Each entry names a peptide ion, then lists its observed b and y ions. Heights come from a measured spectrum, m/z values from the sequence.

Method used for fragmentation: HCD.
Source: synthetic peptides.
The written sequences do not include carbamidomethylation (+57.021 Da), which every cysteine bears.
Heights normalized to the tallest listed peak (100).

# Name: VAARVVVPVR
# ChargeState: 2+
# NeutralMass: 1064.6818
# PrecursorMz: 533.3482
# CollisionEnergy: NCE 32
peak_mz,Abundance,Annotation
171.11,21,b2
175.12,100,y1
242.15,4,b3
249.16,3,b5++
348.23,4,b7++
371.24,20,y3
396.76,11,b8++
398.25,10,b4
448.30,6,y8++
470.31,13,y4
483.81,3,y9++
497.32,3,b5
569.38,23,y5
596.39,9,b6
668.45,27,y6
695.46,50,b7
891.58,39,b9

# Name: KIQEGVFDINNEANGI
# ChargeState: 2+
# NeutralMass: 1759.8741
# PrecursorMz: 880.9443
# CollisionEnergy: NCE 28
peak_mz,Abundance,Annotation
132.10,5,y1
189.12,27,y2
242.19,13,b2
303.17,58,y3
370.24,31,b3
374.20,11,y4
459.24,5,b8++
499.29,29,b4
503.25,8,y5
515.78,5,b9++
556.31,11,b5
572.80,7,b10++
617.29,9,y6
629.82,31,b11++
655.38,100,b6
694.35,66,b12++
729.86,7,b13++
731.33,13,y7
786.89,4,b14++
802.45,54,b7
815.40,49,b15++
844.42,4,y8
917.47,77,b8
1030.56,74,b9
1106.51,4,y10
1144.60,40,b10
1258.64,18,b11
1387.69,14,b12
1458.72,9,b13

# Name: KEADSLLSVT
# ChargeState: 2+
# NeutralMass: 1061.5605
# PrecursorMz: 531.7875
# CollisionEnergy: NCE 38
peak_mz,Abundance,Annotation
120.07,75,y1
219.13,26,y2
258.14,9,b2
306.17,2,y3
329.18,8,b3
422.72,5,b8++
444.21,21,b4
531.24,42,b5
644.33,100,b6
757.41,27,b7
844.44,20,b8
943.51,2,b9

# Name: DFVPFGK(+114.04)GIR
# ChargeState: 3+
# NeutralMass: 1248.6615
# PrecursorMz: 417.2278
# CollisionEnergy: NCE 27
peak_mz,Abundance,Annotation
175.12,4,y1
263.10,36,b2
294.18,2,y4++
322.70,1,y5++
345.22,7,y3
362.17,3,b3
396.23,5,y6++
444.76,100,y7++
494.29,14,y8++
587.36,3,y4
644.38,32,y5
791.45,29,y6
888.51,4,y7

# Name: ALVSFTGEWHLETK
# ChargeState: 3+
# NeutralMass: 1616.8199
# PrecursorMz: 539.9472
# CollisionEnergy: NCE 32
peak_mz,Abundance,Annotation
147.11,15,y1
185.13,100,b2
248.16,48,y2
284.20,11,b3
371.23,4,b4
377.20,16,y3
407.22,5,y6++
471.74,1,y7++
490.29,26,y4
500.25,23,y8++
550.77,57,y9++
624.31,42,y10++
627.35,32,y5
667.82,69,y11++
717.36,25,y12++
813.43,37,y6
942.47,13,y7
999.49,66,y8
1100.54,63,y9
1247.61,11,y10
1334.64,7,y11

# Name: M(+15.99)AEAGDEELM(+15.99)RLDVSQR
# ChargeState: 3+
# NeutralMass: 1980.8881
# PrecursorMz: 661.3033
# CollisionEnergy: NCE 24
peak_mz,Abundance,Annotation
219.08,44,b2
348.12,33,b3
419.16,12,b4
437.25,3,y7++
489.28,6,y4
510.77,3,y8++
567.31,6,y9++
591.21,2,b6
604.30,3,y5
631.83,8,y10++
696.35,16,y11++
747.32,2,b13++
753.86,13,y12++
782.38,72,y13++
817.89,100,y14++
882.42,76,y15++
917.93,18,y16++

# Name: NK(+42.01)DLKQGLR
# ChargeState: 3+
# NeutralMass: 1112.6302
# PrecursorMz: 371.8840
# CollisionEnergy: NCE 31
peak_mz,Abundance,Annotation
175.12,54,y1
285.16,20,b2
288.20,10,y2
301.19,28,y5++
345.22,86,y3
357.73,25,y6++
400.18,20,b3
415.25,18,y7++
473.28,100,y4
500.30,14,y8++
601.38,34,y5
714.46,17,y6
829.49,9,y7